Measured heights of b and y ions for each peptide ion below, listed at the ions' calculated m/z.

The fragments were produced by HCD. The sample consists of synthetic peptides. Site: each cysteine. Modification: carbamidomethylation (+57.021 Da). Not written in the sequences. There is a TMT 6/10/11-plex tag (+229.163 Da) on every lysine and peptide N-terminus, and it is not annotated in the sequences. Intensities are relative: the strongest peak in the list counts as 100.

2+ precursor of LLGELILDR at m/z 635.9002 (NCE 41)
175.119 100 y(1)
290.146 7 y(2)
343.254 38 b(1)
403.230 6 y(3)
456.338 14 b(2)
513.360 11 b(3)
516.314 5 y(4)
629.398 17 y(5)
642.402 70 b(4)
755.486 55 b(5)
758.441 2 y(6)
815.462 18 y(7)
868.570 19 b(6)
928.546 25 y(8)
981.655 3 b(7)
1096.682 12 b(8)

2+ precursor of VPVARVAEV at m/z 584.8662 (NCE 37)
118.086 2 y(1)
247.129 2 y(2)
318.166 2 y(3)
329.239 100 b(1)
376.753 18 b(5)++
420.751 2 y(8)++
426.291 3 b(2)
461.805 5 b(7)++
525.360 13 b(3)
526.327 14 b(8)++
573.336 1 y(5)
596.397 4 b(4)
644.373 3 y(6)
743.441 2 y(7)
840.494 68 y(8)

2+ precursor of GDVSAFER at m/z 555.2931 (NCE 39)
175.119 100 y(1)
287.192 5 b(1)
304.162 6 y(2)
402.219 50 b(2)
451.230 4 y(3)
501.287 15 b(3)
522.267 5 y(4)
588.319 32 b(4)
609.299 8 y(5)
659.356 55 b(5)
708.367 38 y(6)
806.425 22 b(6)
823.394 4 y(7)
935.467 14 b(7)

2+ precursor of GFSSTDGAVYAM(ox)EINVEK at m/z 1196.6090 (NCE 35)
287.192 15 b(1)
376.276 66 y(1)
434.260 14 b(2)
505.318 37 y(2)
521.292 15 b(3)
604.387 22 y(3)
608.324 13 b(4)
709.372 12 b(5)
718.430 33 y(4)
824.399 100 b(6)
831.514 19 y(5)
881.420 24 b(7)
952.457 63 b(8)
960.556 13 y(6)
1051.526 58 b(9)
1107.592 4 y(7)
1178.629 15 y(8)
1214.589 34 b(10)
1285.626 26 b(11)
1341.692 7 y(9)
1432.662 3 b(12)
1440.761 2 y(10)
1561.704 3 b(13)
1568.819 5 y(12)
1674.788 2 b(14)
1683.846 2 y(13)

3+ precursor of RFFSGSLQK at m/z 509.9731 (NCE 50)
193.639 46 b(1)++
267.173 6 b(2)++
340.708 5 b(3)++
376.276 100 y(1)
384.224 5 b(4)++
386.271 27 b(1)
412.734 12 b(5)++
456.250 10 b(6)++
504.334 55 y(2)
533.340 6 b(2)
617.418 7 y(3)
680.408 4 b(3)
761.472 4 y(5)
767.440 5 b(4)
824.462 11 b(5)
911.494 16 b(6)

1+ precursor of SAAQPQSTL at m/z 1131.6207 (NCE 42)
233.150 2 y(2)
317.202 51 b(1)
388.239 100 b(2)
459.276 90 b(3)
545.293 2 y(5)
587.335 35 b(4)
684.388 2 b(5)
812.446 2 b(6)

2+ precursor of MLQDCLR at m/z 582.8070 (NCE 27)
175.119 61 y(1)
288.203 8 y(2)
361.211 34 b(1)
448.234 96 y(3)
474.295 36 b(2)
563.261 9 y(4)
602.353 25 b(3)
691.319 12 y(5)
717.380 100 b(4)
804.403 30 y(6)
877.411 36 b(5)

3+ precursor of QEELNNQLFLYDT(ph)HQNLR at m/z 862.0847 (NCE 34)
120.081 28 imm. F
175.119 31 y(1)
288.203 13 y(2)
334.185 8 y(5)++
358.229 21 b(1)
402.246 21 y(3)
487.271 35 b(2)
530.305 26 y(4)
563.737 8 y(8)++
616.314 100 b(3)
620.280 15 y(9)++
667.363 40 y(5)
693.814 7 y(10)++
729.398 82 b(4)
843.441 82 b(5)
957.484 39 b(6)
1085.542 46 b(7)
1126.468 16 y(8)
1198.627 22 b(8)
1239.552 8 y(9)
1345.695 11 b(9)
1386.620 12 y(10)